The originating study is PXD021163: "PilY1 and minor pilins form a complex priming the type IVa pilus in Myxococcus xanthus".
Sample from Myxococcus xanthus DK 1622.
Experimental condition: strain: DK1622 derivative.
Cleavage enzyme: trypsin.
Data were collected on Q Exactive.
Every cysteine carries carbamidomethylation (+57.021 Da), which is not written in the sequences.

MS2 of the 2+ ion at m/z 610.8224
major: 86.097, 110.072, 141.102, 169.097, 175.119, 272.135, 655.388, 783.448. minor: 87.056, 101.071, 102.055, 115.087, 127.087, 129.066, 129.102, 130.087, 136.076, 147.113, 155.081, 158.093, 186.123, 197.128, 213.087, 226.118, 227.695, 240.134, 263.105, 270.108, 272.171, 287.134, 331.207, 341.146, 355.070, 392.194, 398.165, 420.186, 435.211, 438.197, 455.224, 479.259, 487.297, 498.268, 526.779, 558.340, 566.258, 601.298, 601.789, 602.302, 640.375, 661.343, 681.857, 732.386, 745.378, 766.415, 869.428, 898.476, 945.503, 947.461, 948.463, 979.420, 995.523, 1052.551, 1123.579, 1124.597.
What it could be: {"PAGPDQPAGVGVR": "confident, 99%"}
Modifications: none; Calculated mass: 1219.6309 Da; Error: -0.6 ppm; Protein match: Response regulator (MXAN_1087, Q1DDC6); Taxon: Myxococcus xanthus; Neutral mass: 1219.630 Da; Order not fixed by the main ion series: G9-V10
Annotated peaks: 655.388 [y7], 175.119 [y1], 141.102 [a2], 169.097 [b2], 783.448 [y8], 1052.551 [y11], 226.118 [b3], 155.081 [int. GP], 341.146 [int. PDQ], 1123.579 [y12], 995.523 [y10], 438.197 [b5], 127.087 [int. GP-CO], 101.071 [Imm-Q], 766.415 [y8-NH3], 398.165 [int. GPDQ], 898.476 [y9], 947.461 [b11], 270.108 [int. GPD], 498.268 [y10^2+], 526.779 [y11^2+], 487.297 [y5], 213.087 [int. PD], 420.186 [b5-H2O], 602.302 [parent-NH3^2+], 331.207 [y3], 566.258 [b6], 129.066 [int. AG], 158.093 [y1-NH3], 558.340 [y6]